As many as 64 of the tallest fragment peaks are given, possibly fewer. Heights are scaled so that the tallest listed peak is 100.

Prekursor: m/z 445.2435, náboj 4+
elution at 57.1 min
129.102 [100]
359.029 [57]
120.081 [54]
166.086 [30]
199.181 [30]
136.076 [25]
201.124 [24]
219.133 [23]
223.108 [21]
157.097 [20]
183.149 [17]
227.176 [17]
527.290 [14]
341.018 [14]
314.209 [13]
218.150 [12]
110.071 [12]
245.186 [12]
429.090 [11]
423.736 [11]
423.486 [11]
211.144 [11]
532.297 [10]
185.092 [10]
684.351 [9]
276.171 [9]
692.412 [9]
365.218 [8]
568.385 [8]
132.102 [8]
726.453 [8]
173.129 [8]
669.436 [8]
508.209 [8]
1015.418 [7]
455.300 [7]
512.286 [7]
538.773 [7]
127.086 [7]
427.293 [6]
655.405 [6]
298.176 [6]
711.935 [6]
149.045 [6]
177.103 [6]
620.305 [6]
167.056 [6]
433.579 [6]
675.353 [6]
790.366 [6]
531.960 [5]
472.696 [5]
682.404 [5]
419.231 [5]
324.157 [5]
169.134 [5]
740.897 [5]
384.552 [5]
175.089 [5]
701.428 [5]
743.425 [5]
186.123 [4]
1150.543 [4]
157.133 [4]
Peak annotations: Imm-F at 120.081; Imm-Y at 136.076; a2 at 157.097; b2 at 185.092; y2-NH3 at 201.124; y2 at 218.150; b3 at 298.176; y3 at 365.218; y14^4+ at 423.486; y14^4+ M+1 at 423.736; y4 at 512.286; y13^3+ at 531.960; y13^3+ M+1 at 532.297; y9^2+ at 538.773; y10^2+ at 620.305; y5 at 675.353; y11^2+ at 684.351; y12^2+ at 740.897
Rank 1: SPLLKYSAKDYFFKA 99%
Chemical formula: C87H128N18O22 | Monoisotopic mass: 1776.9451 Da | Mass error: -0.1 ppm | Intensity explained: 29% | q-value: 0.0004 | From protein: Alpha-soluble NSF attachment protein (NAPA, P54920) | Location: 195-209 | Neutral mass: 1776.945 Da | Stretches of unproven order: S7-D10, K14-A15

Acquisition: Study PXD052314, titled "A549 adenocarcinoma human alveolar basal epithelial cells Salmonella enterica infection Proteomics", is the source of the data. Species in the dataset: Escherichia coli and Homo sapiens. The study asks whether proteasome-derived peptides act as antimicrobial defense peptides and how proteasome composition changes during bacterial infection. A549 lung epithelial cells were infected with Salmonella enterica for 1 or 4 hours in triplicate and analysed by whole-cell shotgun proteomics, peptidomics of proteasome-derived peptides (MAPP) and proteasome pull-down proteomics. Conditions of this sample: strain: A549; material: cells. No digest: the peptides were measured without adding a protease. Which instrument and fragmentation? Orbitrap Exploris 480 and HCD.